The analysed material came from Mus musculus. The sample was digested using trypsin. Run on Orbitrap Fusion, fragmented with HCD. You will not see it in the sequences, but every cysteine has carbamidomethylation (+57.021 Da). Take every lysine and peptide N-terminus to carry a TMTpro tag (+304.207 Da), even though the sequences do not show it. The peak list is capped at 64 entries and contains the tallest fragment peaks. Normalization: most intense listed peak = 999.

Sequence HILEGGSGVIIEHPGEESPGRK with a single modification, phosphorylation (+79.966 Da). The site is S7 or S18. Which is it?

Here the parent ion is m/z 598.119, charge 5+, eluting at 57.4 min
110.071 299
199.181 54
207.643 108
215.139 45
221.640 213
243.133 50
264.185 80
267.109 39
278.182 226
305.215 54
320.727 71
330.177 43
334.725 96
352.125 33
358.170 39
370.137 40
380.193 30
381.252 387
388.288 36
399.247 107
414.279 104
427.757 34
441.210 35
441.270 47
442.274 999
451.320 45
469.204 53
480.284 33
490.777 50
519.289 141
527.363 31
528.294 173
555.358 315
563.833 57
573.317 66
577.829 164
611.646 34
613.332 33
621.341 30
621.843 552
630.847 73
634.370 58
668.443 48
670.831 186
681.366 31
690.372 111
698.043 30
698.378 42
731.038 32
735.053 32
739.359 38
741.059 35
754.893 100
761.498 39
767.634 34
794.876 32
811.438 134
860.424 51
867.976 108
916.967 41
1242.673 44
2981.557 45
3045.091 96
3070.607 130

Looking at b8++ at 528.294, b9++ at 577.829 and y9++ at 670.831, the match is with S18, not with S7. It sits on S18: HILEGGSGVIIEHPGEES(+79.97)PGRK.

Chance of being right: 99%
Fragment assignments:
442.274 → b1
621.843 → y9-H3PO4++
381.252 → y4++
555.358 → b2
110.071 → imm(H)
278.182 → b2++
221.640 → b1++
670.831 → y9++
528.294 → b8++
577.829 → b9++
519.289 → b8-H2O++
811.438 → y12-H3PO4++
690.372 → y10-H3PO4++
867.976 → y13-H3PO4++
399.247 → b4++
414.279 → a1
754.893 → y11-H3PO4++
334.725 → b3++
573.317 → y8-H3PO4++
634.370 → b10++
305.215 → whole tag
860.424 → y12++
490.777 → b7-H2O++
243.133 → int(LE)
668.443 → b3
451.320 → y1
215.139 → int(LE-CO)
1242.673 → y9-H3PO4
916.967 → y13++
267.109 → int(EH)
761.498 → y4
739.359 → y10++
611.646 → y13+++
427.757 → b5++
480.284 → y6-H3PO4++
794.876 → y11-H2O++
527.363 → a2
380.193 → int(IEH)